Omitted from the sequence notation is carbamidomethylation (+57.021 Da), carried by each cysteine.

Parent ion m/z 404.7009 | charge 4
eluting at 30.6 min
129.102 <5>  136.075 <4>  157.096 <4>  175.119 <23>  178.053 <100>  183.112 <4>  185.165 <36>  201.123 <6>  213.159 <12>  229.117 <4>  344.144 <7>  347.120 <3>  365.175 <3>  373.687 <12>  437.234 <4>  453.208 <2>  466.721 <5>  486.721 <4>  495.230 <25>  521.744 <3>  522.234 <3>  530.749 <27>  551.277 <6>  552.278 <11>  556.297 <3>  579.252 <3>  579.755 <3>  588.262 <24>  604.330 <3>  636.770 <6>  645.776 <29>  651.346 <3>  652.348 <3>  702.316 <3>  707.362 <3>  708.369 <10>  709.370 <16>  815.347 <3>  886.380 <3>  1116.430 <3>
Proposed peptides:
1) LVLDDAGGEHRYDR, probability 99%
Bonds covered: 9 of 13
Protein: Ferredoxin reductase (RAM_09290, A0A9R0U778)
Location: 91-104
Protein's organism: Amycolatopsis mediterranei
Measured neutral mass: 1614.774 Da
Peak assignments: [(185.165, "a2"), (645.776, "y11++"), (530.749, "y9++"), (495.230, "y8++"), (588.262, "y10++"), (175.119, "y1"), (213.159, "b2"), (373.687, "y5++"), (344.144, "LDD internal"), (201.123, "LD-CO internal"), (636.770, "y11-H2O++"), (466.721, "y7++"), (229.117, "LD internal"), (136.075, "immonium Y"), (486.721, "y8-NH3++"), (702.316, "y12++"), (579.755, "y10-NH3++"), (556.297, "b5"), (579.252, "y10-H2O++"), (521.744, "y9-H2O++"), (365.175, "y5-NH3++"), (522.234, "y9-NH3++"), (453.208, "y3")]

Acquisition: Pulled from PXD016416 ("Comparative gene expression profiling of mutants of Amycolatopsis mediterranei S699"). The sample was taken from Amycolatopsis mediterranei S699. Conditions of this sample: material: cells. The digestion used trypsin. MS/MS acquired on Q Exactive.